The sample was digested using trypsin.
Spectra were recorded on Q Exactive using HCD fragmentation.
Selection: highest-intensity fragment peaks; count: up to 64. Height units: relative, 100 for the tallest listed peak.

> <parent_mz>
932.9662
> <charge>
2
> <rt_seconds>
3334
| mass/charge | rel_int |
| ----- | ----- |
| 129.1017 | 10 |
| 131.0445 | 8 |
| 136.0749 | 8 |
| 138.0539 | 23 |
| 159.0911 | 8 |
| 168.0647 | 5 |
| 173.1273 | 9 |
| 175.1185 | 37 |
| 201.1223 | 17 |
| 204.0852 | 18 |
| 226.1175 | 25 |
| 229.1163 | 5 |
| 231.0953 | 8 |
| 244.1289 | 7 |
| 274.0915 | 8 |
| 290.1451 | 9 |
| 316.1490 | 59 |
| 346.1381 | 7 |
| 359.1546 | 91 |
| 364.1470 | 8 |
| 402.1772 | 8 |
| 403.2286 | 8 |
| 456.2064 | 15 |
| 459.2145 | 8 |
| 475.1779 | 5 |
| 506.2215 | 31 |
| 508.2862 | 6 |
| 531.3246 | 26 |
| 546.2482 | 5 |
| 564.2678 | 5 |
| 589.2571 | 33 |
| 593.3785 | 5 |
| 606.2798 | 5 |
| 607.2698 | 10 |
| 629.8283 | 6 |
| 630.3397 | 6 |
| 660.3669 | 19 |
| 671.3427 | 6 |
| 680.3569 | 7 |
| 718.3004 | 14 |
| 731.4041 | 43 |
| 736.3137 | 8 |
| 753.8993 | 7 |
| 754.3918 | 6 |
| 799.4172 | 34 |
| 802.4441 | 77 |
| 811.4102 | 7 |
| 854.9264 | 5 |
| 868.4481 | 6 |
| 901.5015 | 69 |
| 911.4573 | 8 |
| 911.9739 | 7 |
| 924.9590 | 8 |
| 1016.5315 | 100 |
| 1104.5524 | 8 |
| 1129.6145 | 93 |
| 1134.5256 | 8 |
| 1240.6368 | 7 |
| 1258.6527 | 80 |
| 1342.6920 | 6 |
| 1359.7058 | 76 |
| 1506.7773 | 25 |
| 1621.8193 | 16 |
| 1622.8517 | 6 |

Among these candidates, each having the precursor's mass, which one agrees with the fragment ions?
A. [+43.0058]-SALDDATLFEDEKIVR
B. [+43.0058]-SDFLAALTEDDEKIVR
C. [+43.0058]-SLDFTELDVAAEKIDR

[+43.0058]-SLDFTELDVAAEKIDR, option C. b and y ions that find a matching peak: 2 for A, 6 for B and 25 for C.

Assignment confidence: very likely
What each peak is: 175.1185 y1 +R, 290.1451 y2 +D, 403.2286 y3 +I, 531.3246 y4 +K, 660.3669 y5 +E, 731.4041 y6 +A, 802.4441 y7 +A, 901.5015 y8 +V, 1016.5315 y9 +D, 1129.6145 y10 +L, 1258.6527 y11 +E, 629.8283 y11^2, 1359.7058 y12 +T, 680.3569 y12^2, 1506.7773 y13 +F, 753.8993 y13^2, 1621.8193 y14 +D, 811.4102 y14^2, 131.0445 b1 +[+43.0058]-S, 244.1289 b2 +L, 359.1546 b3 +D, 506.2215 b4 +F, 607.2698 b5 +T, 736.3137 b6 +E, 1134.5256 b10, 1240.6368 y11-H2O, 1342.6920 y12-NH3, 671.3427 y12-H2O^2, 226.1175 b2-H2O, 589.2571 b5-H2O, 718.3004 b6-H2O, 201.1223 LD-CO internal, 229.1163 LD internal, 231.0953 TE internal, 346.1381 DFT-H2O internal, 364.1470 DFT internal